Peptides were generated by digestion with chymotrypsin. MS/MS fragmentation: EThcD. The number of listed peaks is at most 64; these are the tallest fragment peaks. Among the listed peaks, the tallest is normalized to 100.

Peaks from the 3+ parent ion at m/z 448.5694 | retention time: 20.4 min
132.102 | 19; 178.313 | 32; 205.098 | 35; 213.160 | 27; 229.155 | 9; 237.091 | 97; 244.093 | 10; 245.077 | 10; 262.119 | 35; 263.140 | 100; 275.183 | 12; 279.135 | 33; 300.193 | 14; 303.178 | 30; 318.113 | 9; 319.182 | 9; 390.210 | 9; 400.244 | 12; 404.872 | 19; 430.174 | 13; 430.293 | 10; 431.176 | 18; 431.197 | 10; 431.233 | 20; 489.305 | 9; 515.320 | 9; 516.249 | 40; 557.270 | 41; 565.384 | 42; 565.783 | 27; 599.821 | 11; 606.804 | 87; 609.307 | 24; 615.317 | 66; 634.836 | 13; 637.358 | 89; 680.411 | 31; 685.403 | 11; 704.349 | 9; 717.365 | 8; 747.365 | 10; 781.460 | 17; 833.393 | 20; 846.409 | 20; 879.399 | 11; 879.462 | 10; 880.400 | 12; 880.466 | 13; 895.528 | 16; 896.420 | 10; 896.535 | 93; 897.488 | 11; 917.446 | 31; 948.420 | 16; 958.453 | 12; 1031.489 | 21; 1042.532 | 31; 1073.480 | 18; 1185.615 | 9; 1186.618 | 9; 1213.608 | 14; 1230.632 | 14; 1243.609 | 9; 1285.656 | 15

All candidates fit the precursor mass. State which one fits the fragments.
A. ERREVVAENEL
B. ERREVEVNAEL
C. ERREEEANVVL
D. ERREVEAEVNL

The answer is C.

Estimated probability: 99%
Fragment matches:
132.102: y(1)+
515.320: y(5)+
1042.532: z(9)+
599.821: z(10)++
557.270: b(9)++
606.804: b(10)++
303.178: c(2)+
717.365: c(5)+
846.409: c(6)+
917.446: c(7)+
1031.489: c(8)+
516.249: c(8)++
565.783: c(9)++
615.317: c(10)++
213.160: y(2)-H2O+